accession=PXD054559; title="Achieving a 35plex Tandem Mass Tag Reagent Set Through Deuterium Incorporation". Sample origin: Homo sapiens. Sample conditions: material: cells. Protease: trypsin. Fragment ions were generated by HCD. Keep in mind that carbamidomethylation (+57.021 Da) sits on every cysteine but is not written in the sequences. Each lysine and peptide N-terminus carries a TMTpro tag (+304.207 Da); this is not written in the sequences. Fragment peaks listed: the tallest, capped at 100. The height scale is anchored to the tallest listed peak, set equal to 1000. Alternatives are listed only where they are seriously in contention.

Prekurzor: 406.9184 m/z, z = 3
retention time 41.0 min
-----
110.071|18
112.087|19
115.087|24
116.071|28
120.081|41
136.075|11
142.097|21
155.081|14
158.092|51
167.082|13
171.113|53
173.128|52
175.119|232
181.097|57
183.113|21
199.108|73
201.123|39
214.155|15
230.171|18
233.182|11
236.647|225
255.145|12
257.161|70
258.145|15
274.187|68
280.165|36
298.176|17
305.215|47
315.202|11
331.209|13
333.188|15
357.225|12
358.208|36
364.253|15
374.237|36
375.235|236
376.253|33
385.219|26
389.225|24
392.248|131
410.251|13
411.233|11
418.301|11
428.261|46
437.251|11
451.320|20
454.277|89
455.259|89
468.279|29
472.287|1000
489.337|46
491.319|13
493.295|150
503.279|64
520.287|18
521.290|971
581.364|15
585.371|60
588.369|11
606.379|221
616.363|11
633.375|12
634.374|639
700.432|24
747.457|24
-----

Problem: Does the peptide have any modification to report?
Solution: No, nothing to report.

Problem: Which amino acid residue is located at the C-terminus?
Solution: Arginine [R].

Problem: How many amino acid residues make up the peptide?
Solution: The peptide is 8 residues long.

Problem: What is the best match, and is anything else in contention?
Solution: SELLPTVR
How sure: 0.99

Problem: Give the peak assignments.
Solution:
- 112.087: imm R-NH3
- 158.092: y1-NH3
- 171.113: internal PT-CO
- 173.128: internal TV-CO
- 175.119: y1
- 181.097: internal PT-H2O
- 183.113: internal TV-H2O
- 199.108: internal PT
- 201.123: internal TV
- 236.647: y4^2
- 257.161: y2-NH3
- 274.187: y2
- 280.165: internal PTV-H2O
- 298.176: internal PTV
- 305.215: whole tag
- 357.225: y3-H2O
- 358.208: y3-NH3
- 364.253: a1
- 375.235: y3
- 392.248: b1
- 454.277: y4-H2O
- 455.259: y4-NH3
- 472.287: y4
- 493.295: a2
- 503.279: b2-H2O
- 521.290: b2
- 585.371: y5
- 606.379: a3
- 616.363: b3-H2O
- 634.374: b3
- 747.457: b4

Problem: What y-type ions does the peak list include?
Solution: y1, y2, y3, y4 and y5.

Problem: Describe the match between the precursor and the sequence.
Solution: With a calculated m/z of 406.9174, the error comes to +2.4 ppm.

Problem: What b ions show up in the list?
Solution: b1, b2, b3 and b4.